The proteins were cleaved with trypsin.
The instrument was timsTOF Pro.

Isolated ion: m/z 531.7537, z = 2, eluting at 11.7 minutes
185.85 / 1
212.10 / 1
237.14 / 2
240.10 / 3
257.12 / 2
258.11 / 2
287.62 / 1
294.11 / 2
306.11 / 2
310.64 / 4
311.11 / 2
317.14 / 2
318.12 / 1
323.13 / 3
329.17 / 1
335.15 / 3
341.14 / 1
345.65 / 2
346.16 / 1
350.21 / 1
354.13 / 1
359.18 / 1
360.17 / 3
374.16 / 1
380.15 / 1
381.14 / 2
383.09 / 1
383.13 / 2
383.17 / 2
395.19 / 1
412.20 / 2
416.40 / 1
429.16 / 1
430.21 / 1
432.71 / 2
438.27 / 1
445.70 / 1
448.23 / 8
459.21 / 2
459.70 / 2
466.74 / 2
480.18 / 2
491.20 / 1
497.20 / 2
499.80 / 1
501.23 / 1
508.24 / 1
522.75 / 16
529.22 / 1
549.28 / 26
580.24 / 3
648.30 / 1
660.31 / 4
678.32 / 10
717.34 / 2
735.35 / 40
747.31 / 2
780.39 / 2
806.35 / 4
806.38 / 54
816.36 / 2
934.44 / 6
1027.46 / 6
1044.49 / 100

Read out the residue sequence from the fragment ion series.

Precursor neutral mass is 1061.493 Da (m/z 531.7537, charge state 2+).

From a start of water plus a proton (19.018), the y ions read from the C-terminal end:
y2 335.15: +316.13 = a gap consistent with C(+57.02) + R
y3 448.23: +113.08 = L/I
y4 549.28: +101.05 = T
y5 678.32: +129.04 = E
y6 735.35: +57.03 = G
y7 806.38: +71.03 = A
y8 934.44: +128.06 = Q
Interval from the last y ion to the full peptide (MH+): 128.06 = Q

These steps get as far as QQAGETL(316.13 Da), leaving the gaps open. L = Leu or Ile.

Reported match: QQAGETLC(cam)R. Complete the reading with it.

Gap 316.13 -> C(cam)R (316.132)
Its calculated mass is 1061.492 Da, and the precursor gives 1061.493.

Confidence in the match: good, 90%
Not ruled out: QQAGETIC(cam)R, speculative, 10%
Peak labels (top candidate): b2-NH3 at 240.10 | b2 at 257.12 | y2-NH3 at 318.12 | y2 at 335.15 | y6-H2O++ at 359.18 | y3 at 448.23 | y8-NH3++ at 459.21 | b5-NH3 at 497.20 | parent-H2O++ at 522.75 | y4 at 549.28 | y5-H2O at 660.31 | y5 at 678.32 | y6-H2O at 717.34 | y6 at 735.35 | y7 at 806.38 | y8 at 934.44